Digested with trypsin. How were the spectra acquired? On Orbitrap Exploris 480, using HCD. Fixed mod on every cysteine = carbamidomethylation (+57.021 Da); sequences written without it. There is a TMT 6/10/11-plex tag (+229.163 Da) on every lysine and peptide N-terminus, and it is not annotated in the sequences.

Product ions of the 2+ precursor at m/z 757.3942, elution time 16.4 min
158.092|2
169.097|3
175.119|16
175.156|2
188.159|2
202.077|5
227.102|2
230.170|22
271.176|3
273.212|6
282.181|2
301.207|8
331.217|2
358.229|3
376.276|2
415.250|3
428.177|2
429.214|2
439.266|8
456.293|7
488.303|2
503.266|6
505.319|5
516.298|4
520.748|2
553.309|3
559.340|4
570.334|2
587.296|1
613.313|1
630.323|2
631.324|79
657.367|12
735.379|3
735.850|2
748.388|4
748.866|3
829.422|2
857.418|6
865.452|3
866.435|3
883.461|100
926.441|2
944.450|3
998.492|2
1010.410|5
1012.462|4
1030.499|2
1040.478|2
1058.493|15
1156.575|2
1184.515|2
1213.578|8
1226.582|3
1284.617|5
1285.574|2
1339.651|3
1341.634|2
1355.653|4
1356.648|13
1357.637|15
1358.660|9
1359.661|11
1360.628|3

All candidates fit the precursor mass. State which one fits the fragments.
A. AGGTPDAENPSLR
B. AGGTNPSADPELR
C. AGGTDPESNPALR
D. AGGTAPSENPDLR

Select C (AGGTDPESNPALR).

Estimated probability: 99%
Fragment annotation: 158.092 [y1-NH3], 169.097 [internal-PA], 175.119 [y1], 227.102 [internal-PE], 230.170 [tag ion], 271.176 [y2-NH3], 273.212 [a1], 282.181 [internal-PAL], 301.207 [b1], 358.229 [b2], 415.250 [b3], 428.177 [internal-PESN], 439.266 [y4-NH3], 456.293 [y4], 488.303 [a4], 516.298 [b4], 553.309 [y5-NH3], 570.334 [y5], 613.313 [b5-H2O], 631.324 [b5], 657.367 [y6], 748.388 [prec-H2O²⁺], 829.422 [a7], 857.418 [b7], 865.452 [y8-H2O], 866.435 [y8-NH3], 883.461 [y8], 926.441 [b8-H2O], 944.450 [b8], 998.492 [y9], 1030.499 [a9], 1040.478 [b9-H2O], 1058.493 [b9], 1213.578 [y12], 1226.582 [b11]